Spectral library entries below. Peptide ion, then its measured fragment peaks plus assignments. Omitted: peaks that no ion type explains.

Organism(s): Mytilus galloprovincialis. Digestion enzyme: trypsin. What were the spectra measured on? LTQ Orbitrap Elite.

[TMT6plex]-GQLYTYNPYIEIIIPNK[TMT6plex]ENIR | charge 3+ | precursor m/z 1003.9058
136.076 546 Y immonium
175.120 88 y1
230.171 320 cleaved tag
233.129 299 int. PY-CO
237.125 46 int. YT-CO
243.135 102 int. IE
261.124 260 int. PY
265.119 71 int. YT
278.114 78 int. YN
287.193 115 b1
356.219 49 int. IEI
374.208 58 int. PYI
379.163 56 int. TYN
387.257 80 a2
402.248 61 y3
415.252 258 b2
500.341 133 a3
503.252 110 int. PYIE
528.337 402 b3
569.362 71 int. PNK[TMT6plex]
663.407 104 y9²⁺
691.401 478 b4
764.453 91 a5
774.438 252 b5-H2O
792.449 676 b5
812.446 67 int. PNK[TMT6plex]EN
925.531 51 int. PNK[TMT6plex]ENI
927.519 108 a6
937.497 51 b6-H2O
955.513 424 b6
985.562 46 y6-NH3
1041.557 106 a7
1069.556 999 b7
1082.620 426 y7-NH3
1099.647 828 y7
1195.700 66 y8-NH3
1212.733 171 y8
1325.808 226 y9
1329.665 91 b9
1438.905 118 y10
1550.911 80 y11-NH3
1567.940 334 y11
1681.030 147 y12
Confidence: 99%

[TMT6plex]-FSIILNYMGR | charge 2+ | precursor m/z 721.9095
104.053 58 M immonium
120.081 95 F immonium
136.077 205 Y immonium
158.093 71 y1-NH3
175.120 306 y1
230.172 999 cleaved tag
232.142 80 y2
341.221 88 int. ILN
346.155 73 y3-NH3
349.244 133 a1
377.240 162 b1
436.276 92 a2
464.273 317 b2
549.360 79 a3
577.358 424 b3
662.444 53 a4
690.443 413 b4
803.523 60 b5
866.450 61 y7
917.564 148 b6
1066.573 272 y9
Confidence: 99%